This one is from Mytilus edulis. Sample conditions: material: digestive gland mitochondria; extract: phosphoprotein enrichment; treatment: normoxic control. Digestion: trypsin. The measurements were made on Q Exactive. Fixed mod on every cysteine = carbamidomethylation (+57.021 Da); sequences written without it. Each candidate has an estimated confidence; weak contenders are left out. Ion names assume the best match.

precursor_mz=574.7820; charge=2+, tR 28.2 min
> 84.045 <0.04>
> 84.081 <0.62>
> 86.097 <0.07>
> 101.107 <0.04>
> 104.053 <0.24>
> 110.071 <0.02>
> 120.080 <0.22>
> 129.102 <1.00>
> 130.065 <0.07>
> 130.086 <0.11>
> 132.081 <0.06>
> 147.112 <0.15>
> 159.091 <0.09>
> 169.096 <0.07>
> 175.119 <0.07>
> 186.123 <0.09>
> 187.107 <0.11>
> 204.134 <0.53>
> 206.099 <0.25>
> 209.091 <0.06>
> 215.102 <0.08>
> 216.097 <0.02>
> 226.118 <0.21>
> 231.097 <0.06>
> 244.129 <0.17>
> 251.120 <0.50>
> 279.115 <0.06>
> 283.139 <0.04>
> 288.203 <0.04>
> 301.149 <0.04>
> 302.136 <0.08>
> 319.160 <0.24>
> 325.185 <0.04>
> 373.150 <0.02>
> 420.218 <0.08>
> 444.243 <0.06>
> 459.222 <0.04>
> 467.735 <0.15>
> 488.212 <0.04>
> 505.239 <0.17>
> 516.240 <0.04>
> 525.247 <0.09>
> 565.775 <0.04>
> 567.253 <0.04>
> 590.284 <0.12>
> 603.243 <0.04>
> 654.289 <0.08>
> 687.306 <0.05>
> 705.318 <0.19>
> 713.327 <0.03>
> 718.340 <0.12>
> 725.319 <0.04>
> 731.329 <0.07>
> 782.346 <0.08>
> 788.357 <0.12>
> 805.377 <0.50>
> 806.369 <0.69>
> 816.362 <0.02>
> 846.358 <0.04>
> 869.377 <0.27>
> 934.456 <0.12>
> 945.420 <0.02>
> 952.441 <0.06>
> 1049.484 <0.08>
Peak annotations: 147.112: y1, 204.134: y2, 319.160: y3, 505.239: y4, 705.318: y6, 806.369: y7, 934.456: y8, 467.735: y8++, 1049.484: y9, 525.247: y9++, 215.102: b2, 444.243: b4, 945.420: b8, 129.102: y1-H2O, 130.086: y1-NH3, 186.123: y2-H2O, 301.149: y3-H2O, 302.136: y3-NH3, 488.212: y4-NH3, 687.306: y6-H2O, 788.357: y7-H2O, 459.222: y8-NH3++, 516.240: y9-H2O++, 325.185: b3-H2O, 187.107: a2, 565.775: p-H2O++, 373.150: internal AWD, 84.045: E-H2O immonium, 84.081: K-NH3 immonium, 101.107: K immonium, 159.091: W immonium
Sequence: VDKTEAWDGK, almost certain
PTMs: none
Monoisotopic mass: 1147.5510 Da
Mass error: -1.3 ppm
Intensity explained: 57%
Protein match: protein disulfide-isomerase (MEDL_3783, A0A8S3PWP0)
Residues: 261-270
Taxon: Mytilus edulis
Measured neutral mass: 1147.549 Da